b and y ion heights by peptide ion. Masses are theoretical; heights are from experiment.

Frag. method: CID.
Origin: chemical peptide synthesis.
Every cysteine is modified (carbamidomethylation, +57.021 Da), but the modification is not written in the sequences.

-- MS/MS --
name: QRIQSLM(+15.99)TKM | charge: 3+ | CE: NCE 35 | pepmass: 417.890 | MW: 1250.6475
# m/z|intensité|attribution
526.236|100|y4
526.310|100|b4
363.680|32|y6(2+)
363.716|32|b6(2+)
263.622|21|y4(2+)
263.658|21|b4(2+)
726.352|16|y6
726.426|16|b6
613.342|12|b5
320.164|12|y5(2+)
307.174|11|b5(2+)
398.251|10|b3
551.805|9|b9(2+)
379.201|9|y3
285.167|7|b2
639.320|7|y5
484.251|6|y8(2+)
150.058|5|y1
562.302|3|y9(2+)
437.234|3|b7(2+)
278.153|2|y2
427.709|2|y7(2+)
487.758|1|b8(2+)
199.629|1|b3(2+)
974.509|1|b8
873.461|1|b7
143.087|1|b2(2+)
190.104|1|y3(2+)
967.495|1|y8
854.411|1|y7

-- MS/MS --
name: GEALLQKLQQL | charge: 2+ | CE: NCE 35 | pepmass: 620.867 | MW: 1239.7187
# m/z|intensité|attribution
555.319|100|b10(2+)
981.573|62|b9
612.335|54|b6
757.457|41|y6
853.514|35|b8
484.277|29|b5
740.430|24|b7
870.541|24|y7
629.398|24|y5
371.193|24|b4
260.160|18|y2
491.290|12|b9(2+)
258.108|12|b3
527.835|10|y9(2+)
388.219|9|y3
501.303|8|y4
983.625|6|y8
492.316|5|y8(2+)
187.071|3|b2
427.261|3|b8(2+)
592.356|3|y10(2+)
435.774|2|y7(2+)
1054.662|1|y9
1109.631|1|b10
315.203|1|y5(2+)

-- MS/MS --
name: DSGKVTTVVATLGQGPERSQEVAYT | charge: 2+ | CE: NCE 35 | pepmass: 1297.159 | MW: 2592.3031
# m/z|intensité|attribution
1237.630|100|b24(2+)
1239.645|59|y24(2+)
1421.666|52|y13
1120.579|36|b22(2+)
1236.585|31|y11
1706.834|30|y16
1805.903|25|y17
1635.797|22|y15
1156.098|22|b23(2+)
1172.652|18|b12
1534.750|16|y14
1229.674|15|b13
953.469|14|y8
1179.564|12|y10
1059.568|11|b11
788.415|11|b8
1071.045|10|b21(2+)
958.520|10|b10
887.483|10|b9
1357.732|9|b14
903.455|8|y17(2+)
487.251|7|b5
1904.971|7|y18
588.299|5|b6
1006.524|5|b20(2+)
689.346|5|b7
1364.644|5|y12
1054.037|5|y20(2+)
818.402|5|y15(2+)
1796.950|4|b18
1640.849|4|b17
1103.571|4|y21(2+)
1082.511|3|y9
1414.754|3|b15
756.407|3|b16(2+)
942.495|2|b19(2+)
1167.619|2|y22(2+)
853.921|2|y16(2+)
1196.129|2|y23(2+)
898.979|2|b18(2+)
1883.982|2|b19
820.928|2|b17(2+)
1003.513|1|y19(2+)
582.277|1|y5
388.183|1|b4
797.368|1|y7
710.336|1|y6
767.878|1|y14(2+)
711.336|1|y13(2+)
615.340|1|b13(2+)
453.234|1|y4
679.370|1|b14(2+)
682.826|1|y12(2+)
1511.806|1|b16

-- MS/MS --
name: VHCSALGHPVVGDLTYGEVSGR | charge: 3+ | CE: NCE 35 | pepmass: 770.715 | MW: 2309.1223
# m/z|intensité|attribution
1037.505|100|y20(2+)
724.873|34|y14(2+)
725.340|34|b7
957.489|22|y19(2+)
868.416|18|y8
862.399|16|b8
604.305|14|y6
529.764|12|b10(2+)
665.322|12|b13(2+)
721.864|12|b14(2+)
1153.548|12|y11
882.430|9|b17(2+)
579.298|9|b11(2+)
668.318|9|b6
1040.002|9|b20(2+)
821.913|9|y16(2+)
237.135|8|b2
946.952|7|b18(2+)
853.920|7|b16(2+)
981.500|7|y9
1252.617|7|y12
418.241|7|y4
397.165|6|b3
878.455|6|y17(2+)
547.283|6|y5
1448.738|6|y14
607.809|5|b12(2+)
480.229|4|b9(2+)
996.486|4|b19(2+)
793.402|3|y15(2+)
431.703|3|b8(2+)
767.368|3|y7
384.188|3|y7(2+)
959.452|3|b9
676.346|2|y13(2+)
1058.520|2|b10
1096.527|2|y10
1068.513|2|b21(2+)
555.234|2|b5
319.172|2|y3
1106.034|2|y21(2+)
1329.637|1|b13
491.254|1|y9(2+)
1157.588|1|b11
1351.685|1|y13
232.140|1|y2
577.278|1|y11(2+)
484.197|1|b4
1214.610|1|b12
1442.721|1|b14
363.174|1|b7(2+)
278.121|1|b5(2+)
1642.818|1|y16
1755.902|1|y17
1585.797|1|y15
334.663|1|b6(2+)

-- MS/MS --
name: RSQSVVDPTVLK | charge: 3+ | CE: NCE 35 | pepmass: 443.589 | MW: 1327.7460
# m/z|intensité|attribution
558.299|100|b5
771.461|97|y7
672.393|74|y6
279.653|62|b5(2+)
772.395|49|b7
386.234|44|y7(2+)
386.701|44|b7(2+)
329.188|42|b6(2+)
557.366|41|y5
459.231|29|b4
336.700|25|y6(2+)
657.368|10|b6
591.828|10|b11(2+)
244.140|7|b2
372.199|7|b3
460.313|7|y4
230.119|6|b4(2+)
543.314|5|y10(2+)
435.227|4|b8(2+)
535.285|3|b10(2+)
260.197|3|y2
479.284|2|y9(2+)
435.768|2|y8(2+)
359.265|2|y3
147.113|1|y1
186.603|1|b3(2+)
870.529|1|y8
485.751|1|b9(2+)
230.660|1|y4(2+)
130.602|1|y2(2+)
957.562|1|y9
180.136|1|y3(2+)
1069.564|1|b10
970.495|1|b9